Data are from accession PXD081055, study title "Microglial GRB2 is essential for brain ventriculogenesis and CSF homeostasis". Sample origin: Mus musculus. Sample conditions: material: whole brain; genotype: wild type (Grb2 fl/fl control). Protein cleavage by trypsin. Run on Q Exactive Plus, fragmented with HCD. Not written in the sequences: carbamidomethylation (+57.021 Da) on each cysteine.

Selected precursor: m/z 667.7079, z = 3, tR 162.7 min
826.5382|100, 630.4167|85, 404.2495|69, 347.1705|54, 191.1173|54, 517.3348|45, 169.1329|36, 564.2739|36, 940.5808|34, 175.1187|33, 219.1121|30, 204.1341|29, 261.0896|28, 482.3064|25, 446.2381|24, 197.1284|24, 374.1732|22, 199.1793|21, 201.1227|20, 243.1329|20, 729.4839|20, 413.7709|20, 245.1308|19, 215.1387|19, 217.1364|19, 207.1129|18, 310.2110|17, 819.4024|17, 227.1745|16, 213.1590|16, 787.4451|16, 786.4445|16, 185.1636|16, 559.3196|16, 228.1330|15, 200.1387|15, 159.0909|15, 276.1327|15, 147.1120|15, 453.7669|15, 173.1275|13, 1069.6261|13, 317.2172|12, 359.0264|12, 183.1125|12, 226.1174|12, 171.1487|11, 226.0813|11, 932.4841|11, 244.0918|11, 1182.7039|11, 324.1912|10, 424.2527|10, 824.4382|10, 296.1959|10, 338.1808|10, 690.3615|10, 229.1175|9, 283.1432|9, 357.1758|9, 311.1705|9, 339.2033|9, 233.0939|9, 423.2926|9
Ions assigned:
147.1120	y1
169.1329	int(PV-CO)
173.1275	int(IS-CO)
183.1125	int(IS-H2O)
185.1636	int(VL-CO)
191.1173	a2
197.1284	int(PV)
199.1793	int(LI-CO)
200.1387	int(QV-CO)
201.1227	int(IS)
204.1341	y2
213.1590	int(VL)
215.1387	int(EL-CO)
217.1364	int(LM-CO)
219.1121	b2
226.0813	int(EN-H2O)
227.1745	int(LI)
228.1330	int(QV)
233.0939	int(ME-CO)
243.1329	int(EL)
244.0918	int(EN)
245.1308	int(LM)
261.0896	int(ME)
276.1327	int(FQ)
310.2110	int(PVL)
311.1705	int(NPV)
317.2172	y3
347.1705	b3
357.1758	int(LEN)
374.1732	int(LME)
404.2495	y4
413.7709	y8++
423.2926	int(PVLI)
424.2527	int(NPVL)
446.2381	b4
517.3348	y5
559.3196	b5
630.4167	y6
690.3615	b6
729.4839	y7
819.4024	b7
826.5382	y8
932.4841	b8
940.5808	y9
1069.6261	y10
1182.7039	y11
Peptide call: AFQVLMELENPVLISLGK (prob. 0.99)
Modifications: none; Formula: C92H153N21O26S; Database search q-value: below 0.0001